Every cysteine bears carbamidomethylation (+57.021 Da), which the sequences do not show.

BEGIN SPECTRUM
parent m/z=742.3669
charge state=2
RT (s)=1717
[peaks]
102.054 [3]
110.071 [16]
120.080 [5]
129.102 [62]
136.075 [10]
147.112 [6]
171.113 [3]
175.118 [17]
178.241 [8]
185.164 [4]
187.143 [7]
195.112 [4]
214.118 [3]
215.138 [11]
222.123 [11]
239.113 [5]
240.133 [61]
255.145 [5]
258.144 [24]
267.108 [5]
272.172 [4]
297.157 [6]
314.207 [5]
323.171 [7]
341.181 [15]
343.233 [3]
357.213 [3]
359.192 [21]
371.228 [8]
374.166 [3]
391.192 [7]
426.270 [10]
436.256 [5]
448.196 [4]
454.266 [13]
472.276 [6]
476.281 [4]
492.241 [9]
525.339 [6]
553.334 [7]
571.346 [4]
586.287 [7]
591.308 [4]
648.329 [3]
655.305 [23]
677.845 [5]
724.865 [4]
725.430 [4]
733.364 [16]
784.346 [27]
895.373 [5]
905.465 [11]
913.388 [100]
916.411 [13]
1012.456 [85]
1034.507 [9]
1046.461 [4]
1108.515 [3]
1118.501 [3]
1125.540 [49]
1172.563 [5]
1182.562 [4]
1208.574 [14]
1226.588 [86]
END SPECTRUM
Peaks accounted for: y1 = 175.118, y3 = 391.192, y4 = 492.241, y5 = 655.305, y6 = 784.346, y7 = 913.388, y8 = 1012.456, y9 = 1125.540, y10 = 1226.588, y11++ = 677.845, b2 = 258.144, b3 = 359.192, b4 = 472.276, b5 = 571.346, y3-NH3 = 374.166, y7-H2O = 895.373, y7-H2O++ = 448.196, y9-NH3 = 1108.515, y10-H2O = 1208.574, b2-H2O = 240.133, b3-H2O = 341.181, b4-H2O = 454.266, b5-H2O = 553.334, a1 = 102.054, precursor-H2O++ = 733.364, internal-TL-CO = 187.143, internal-TL = 215.138, internal-TLV = 314.207, internal-KTL = 343.233, Y immonium = 136.075
Sequence: Q[Deamidated]KTLVEEYTSER
Estimated confidence: almost certain, 99%
Runners-up: -
Modified residues: deamidation on Q1
Bonds covered: 10 of 11

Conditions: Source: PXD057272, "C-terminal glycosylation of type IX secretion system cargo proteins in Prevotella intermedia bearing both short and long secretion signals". The sample is from Prevotella intermedia ATCC 25611 = DSM 20706. Sample details: strain: ATCC 25611; medium: brain-heart infusion and tryptic soy broth with hemin, vitamin K and cysteine; time: 24 h growth. The peptides come from proteins digested with trypsin. The mass spectrometer used for acquisition was Orbitrap Fusion Lumos.